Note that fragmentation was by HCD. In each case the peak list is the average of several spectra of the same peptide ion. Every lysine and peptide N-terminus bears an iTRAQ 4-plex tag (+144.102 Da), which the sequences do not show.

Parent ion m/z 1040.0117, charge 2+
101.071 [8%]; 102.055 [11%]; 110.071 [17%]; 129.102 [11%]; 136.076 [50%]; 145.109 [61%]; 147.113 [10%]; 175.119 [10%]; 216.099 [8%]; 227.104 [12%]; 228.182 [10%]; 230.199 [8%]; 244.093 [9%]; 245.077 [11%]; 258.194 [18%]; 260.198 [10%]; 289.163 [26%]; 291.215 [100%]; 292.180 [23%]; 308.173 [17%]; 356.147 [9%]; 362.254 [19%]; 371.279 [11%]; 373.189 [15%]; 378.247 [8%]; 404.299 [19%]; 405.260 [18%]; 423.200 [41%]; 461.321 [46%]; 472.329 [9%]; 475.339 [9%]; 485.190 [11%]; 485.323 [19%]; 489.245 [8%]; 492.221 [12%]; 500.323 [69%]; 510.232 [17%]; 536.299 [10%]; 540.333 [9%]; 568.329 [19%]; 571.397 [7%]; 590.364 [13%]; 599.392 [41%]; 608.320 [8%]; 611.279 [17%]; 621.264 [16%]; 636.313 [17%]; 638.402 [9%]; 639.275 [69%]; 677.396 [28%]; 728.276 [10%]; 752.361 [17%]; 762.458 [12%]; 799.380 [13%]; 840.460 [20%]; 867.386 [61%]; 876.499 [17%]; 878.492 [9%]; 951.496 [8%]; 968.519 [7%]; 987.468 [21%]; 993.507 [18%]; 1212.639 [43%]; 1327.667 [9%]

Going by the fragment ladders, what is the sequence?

The precursor appears at m/z 1040.0117 with charge 2+; its neutral mass is 2078.009 Da.

y ions: C-terminus first, starting mass water plus a proton (19.018):
y1 291.215: +272.197 = K(+144.10)
y2 404.299: +113.084 = L/I
y3 461.321: +57.022 = G
y4 590.364: +129.043 = E
y5 677.396: +87.032 = S
y6 840.460: +163.064 = Y
y7 968.519: +128.059 = Q
y9 1212.639: +244.120 = a gap that fits F + P, or L/I + M (order open)
y10 1327.667: +115.028 = D
How far from the last y ion to MH+? 751.35 = a gap that this step does not resolve

b ions read from the N-terminal end; the starting point is a proton (1.007):
b1 308.173: +307.166 = Y with the terminal +144.10
b2 423.200: +115.027 = D
b3 510.232: +87.032 = S
b4 639.275: +129.043 = E
b5 752.361: +113.086 = L/I
b6 867.386: +115.025 = D

Sequence with mass gaps: YDSELD[244.120]QYSEGLK. I and L are not distinguished.

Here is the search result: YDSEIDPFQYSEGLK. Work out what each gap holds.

PF weighs 244.121, for the gap of 244.120.
Total: 2078.009 Da calculated, 2078.009 Da from the precursor.

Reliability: 99%
Fragment matches:
- y1, 291.215
- y2, 404.299
- y3, 461.321
- y4, 590.364
- y5, 677.396
- y6, 840.460
- y7, 968.519
- y9, 1212.639
- y10, 1327.667
- b1, 308.173
- b2, 423.200
- b3, 510.232
- b4, 639.275
- b5, 752.361
- b6, 867.386
- y7-NH3, 951.496
- b3-H2O, 492.221
- b4-H2O, 621.264
- a4, 611.279
- internal PFQ, 373.189
- Imm-Q, 101.071
- Imm-E, 102.055
- Imm-Y, 136.076
- whole tag, 145.109